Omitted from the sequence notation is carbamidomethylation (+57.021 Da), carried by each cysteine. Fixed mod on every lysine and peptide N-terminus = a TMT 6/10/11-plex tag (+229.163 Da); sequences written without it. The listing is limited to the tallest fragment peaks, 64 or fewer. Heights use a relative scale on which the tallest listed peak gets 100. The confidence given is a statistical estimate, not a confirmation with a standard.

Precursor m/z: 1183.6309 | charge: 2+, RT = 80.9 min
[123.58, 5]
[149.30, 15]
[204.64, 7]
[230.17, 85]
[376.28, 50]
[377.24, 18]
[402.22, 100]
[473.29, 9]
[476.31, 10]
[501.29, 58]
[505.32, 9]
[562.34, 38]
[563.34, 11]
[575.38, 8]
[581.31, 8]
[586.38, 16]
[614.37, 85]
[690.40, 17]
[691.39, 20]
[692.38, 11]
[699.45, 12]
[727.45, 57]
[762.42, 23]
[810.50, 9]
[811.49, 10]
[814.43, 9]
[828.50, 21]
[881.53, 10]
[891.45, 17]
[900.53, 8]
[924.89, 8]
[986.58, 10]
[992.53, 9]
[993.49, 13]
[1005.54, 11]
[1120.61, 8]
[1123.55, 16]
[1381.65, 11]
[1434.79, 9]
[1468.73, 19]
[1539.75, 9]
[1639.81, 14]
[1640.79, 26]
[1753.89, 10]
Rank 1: GDVLITASTGVMTEAEGEK 0.99
Formula: C95[13C]8H174N22[15N]2O36S; Theoretical neutral mass: 2365.2452 Da; Bond coverage: 13 of 18; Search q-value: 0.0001; Protein's organism: Mus musculus
Fragment annotation: whole tag = 230.17; y1 = 376.28; b2 = 402.22; a3 = 473.29; b3 = 501.29; y2 = 505.32; y3 = 562.34; a4 = 586.38; b4 = 614.37; y4 = 691.39; b5 = 727.45; y5 = 762.42; b6-H2O = 810.50; b6 = 828.50; b7-H2O = 881.53; y6 = 891.45; b8 = 986.58; y8 = 1123.55; y14 = 1639.81

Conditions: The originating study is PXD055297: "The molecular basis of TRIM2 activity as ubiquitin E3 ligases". Species listed for the study: Homo sapiens and Mus musculus. Sample conditions: method: TMT isobaric labelling, high pH reversed-phase fractionation, nanoLC-MS/MS DDA; fraction: fraction 11. The peptides result from digestion with trypsin. Tandem mass spectra were obtained by HCD.